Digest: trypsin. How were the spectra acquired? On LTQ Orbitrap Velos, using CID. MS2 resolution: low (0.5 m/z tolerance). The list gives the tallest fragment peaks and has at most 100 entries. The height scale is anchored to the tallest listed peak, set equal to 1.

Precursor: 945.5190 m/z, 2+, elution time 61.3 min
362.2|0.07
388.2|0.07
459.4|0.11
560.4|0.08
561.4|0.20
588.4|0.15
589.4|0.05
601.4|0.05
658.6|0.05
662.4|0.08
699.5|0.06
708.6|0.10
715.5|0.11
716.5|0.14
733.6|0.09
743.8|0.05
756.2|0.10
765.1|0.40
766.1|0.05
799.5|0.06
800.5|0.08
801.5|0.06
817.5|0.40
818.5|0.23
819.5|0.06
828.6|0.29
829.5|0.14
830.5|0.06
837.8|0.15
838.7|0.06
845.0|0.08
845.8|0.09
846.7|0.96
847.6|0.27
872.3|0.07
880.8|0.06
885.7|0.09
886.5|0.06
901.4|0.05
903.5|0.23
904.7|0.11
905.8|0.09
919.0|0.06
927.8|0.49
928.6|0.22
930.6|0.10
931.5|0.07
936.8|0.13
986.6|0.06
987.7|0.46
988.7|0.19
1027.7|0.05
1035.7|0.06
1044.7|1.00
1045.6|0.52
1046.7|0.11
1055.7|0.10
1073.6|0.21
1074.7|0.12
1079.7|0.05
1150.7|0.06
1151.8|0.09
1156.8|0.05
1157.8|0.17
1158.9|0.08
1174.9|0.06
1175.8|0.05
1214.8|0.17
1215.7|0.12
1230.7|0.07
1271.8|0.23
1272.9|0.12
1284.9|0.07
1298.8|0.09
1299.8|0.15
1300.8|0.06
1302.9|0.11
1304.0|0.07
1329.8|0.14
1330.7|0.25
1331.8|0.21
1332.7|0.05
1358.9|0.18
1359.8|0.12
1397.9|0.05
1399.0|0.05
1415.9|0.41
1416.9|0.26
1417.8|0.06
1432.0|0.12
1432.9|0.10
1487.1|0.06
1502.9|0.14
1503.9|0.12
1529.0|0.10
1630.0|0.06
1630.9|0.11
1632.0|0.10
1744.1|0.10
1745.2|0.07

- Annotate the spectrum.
  362.2 [b3] | 388.2 [y3] | 459.4 [y4] | 588.4 [y5] | 589.4 [y5 13C] | 601.4 [b6-H2O] | 658.6 [b7-H2O] | 708.6 [y15^2+] | 715.5 [b8-H2O] | 716.5 [y6] | 733.6 [b8] | 756.2 [y16-H2O^2+] | 765.1 [y16^2+] | 799.5 [y7-H2O] | 800.5 [y7-NH3] | 817.5 [y7] | 818.5 [y7 13C] | 828.6 [b9-H2O] | 829.5 [b9-H2O 13C] | 846.7 [b9 or y17^2+] | 885.7 [b10-H2O] | 886.5 [b10-H2O 13C] | 903.5 [b10] | 930.6 [y8] | 931.5 [y8 13C] | 936.8 [parent-H2O^2+] | 987.7 [y9] | 988.7 [y9 13C] | 1027.7 [y10-NH3] | 1044.7 [y10] | 1045.6 [y10 13C] | 1055.7 [b12-H2O] | 1073.6 [b12] | 1074.7 [b12 13C] | 1156.8 [b13-H2O] | 1157.8 [y11] | 1158.9 [y11 13C] | 1214.8 [y12] | 1215.7 [y12 13C] | 1271.8 [y13] | 1272.9 [y13 13C] | 1284.9 [b14-H2O] | 1302.9 [b14] | 1304.0 [b14 13C] | 1358.9 [y14] | 1359.8 [y14 13C] | 1397.9 [y15-H2O] | 1399.0 [y15-H2O 13C] | 1415.9 [y15] | 1416.9 [y15 13C] | 1432.0 [b15] | 1432.9 [b15 13C] | 1502.9 [b16] | 1503.9 [b16 13C] | 1529.0 [y16] | 1630.9 [b17] | 1632.0 [b17 13C] | 1744.1 [b18] | 1745.2 [b18 13C]

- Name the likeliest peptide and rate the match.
  VVYLGSGGLGGLTQEAQLK [99%]

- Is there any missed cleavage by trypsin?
  No, none.

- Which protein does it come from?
  Phosphosugar isomerase putative tagatose-6-phosphate ketose/aldose isomerase AgaS (CD630_34490, Q180U7), residues 232 to 250.

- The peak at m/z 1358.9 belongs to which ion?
  Assignment for m/z 1358.9: y14, i.e. the last 14 residues (SGGLGGLTQEAQLK), charge 1+.

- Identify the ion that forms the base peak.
  The ion observed at m/z 1044.7 is y10. It represents the last 10 residues (GGLTQEAQLK), charge 1+.